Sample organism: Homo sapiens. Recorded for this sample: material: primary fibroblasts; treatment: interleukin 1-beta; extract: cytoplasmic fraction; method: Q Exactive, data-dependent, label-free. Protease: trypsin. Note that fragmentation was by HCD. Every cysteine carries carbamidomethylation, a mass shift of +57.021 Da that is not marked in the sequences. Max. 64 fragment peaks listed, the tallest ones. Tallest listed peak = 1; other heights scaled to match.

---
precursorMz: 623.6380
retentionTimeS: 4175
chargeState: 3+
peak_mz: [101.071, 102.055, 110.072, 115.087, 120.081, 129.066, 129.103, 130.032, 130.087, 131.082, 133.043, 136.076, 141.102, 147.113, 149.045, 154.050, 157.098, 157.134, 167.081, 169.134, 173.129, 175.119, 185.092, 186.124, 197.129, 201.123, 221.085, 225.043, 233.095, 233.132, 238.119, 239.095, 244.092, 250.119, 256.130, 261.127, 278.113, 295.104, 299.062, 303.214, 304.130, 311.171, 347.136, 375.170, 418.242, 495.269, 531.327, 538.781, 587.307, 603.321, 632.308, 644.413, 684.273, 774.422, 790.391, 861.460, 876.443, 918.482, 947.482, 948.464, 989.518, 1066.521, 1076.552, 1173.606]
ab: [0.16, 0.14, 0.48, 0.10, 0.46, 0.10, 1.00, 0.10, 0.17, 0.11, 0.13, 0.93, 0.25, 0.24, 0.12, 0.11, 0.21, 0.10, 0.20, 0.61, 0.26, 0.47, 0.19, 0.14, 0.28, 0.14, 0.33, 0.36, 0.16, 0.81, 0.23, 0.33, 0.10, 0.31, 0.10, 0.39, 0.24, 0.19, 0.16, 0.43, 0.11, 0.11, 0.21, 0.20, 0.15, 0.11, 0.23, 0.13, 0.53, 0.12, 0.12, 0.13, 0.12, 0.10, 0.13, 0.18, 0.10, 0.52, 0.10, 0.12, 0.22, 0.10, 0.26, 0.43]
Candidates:
1. M(ox)LNYSAPSAGGCLLDRK (confidence 99%)
Molecular formula: C78H129N23O26S2; Monoisotopic mass: 1867.8921 Da; Precursor mass error: +0.1 ppm; Residues the ladder does not order: M1-L2, Y4-A6, G11-C12
Fragment annotation: y1-H2O+ at 129.103; y1-NH3+ at 130.087; imm(C(cam)) at 133.043; imm(Y) at 136.076; y1+ at 147.113; b2-CH4SO+ at 197.129; a2+ at 233.132; int SAP-H2O at 238.119; int SAP at 256.130; b2+ at 261.127; y2+ at 303.214; b3-CH4SO+ at 311.171; b3+ at 375.170; y3+ at 418.242; y9++ at 495.269; y4+ at 531.327; y10++ at 538.781; y11++ at 587.307; b6-CH4SO+ at 632.308; y5+ at 644.413; y7+ at 861.460; y8+ at 918.482; y9+ at 989.518; y10+ at 1076.552; y11+ at 1173.606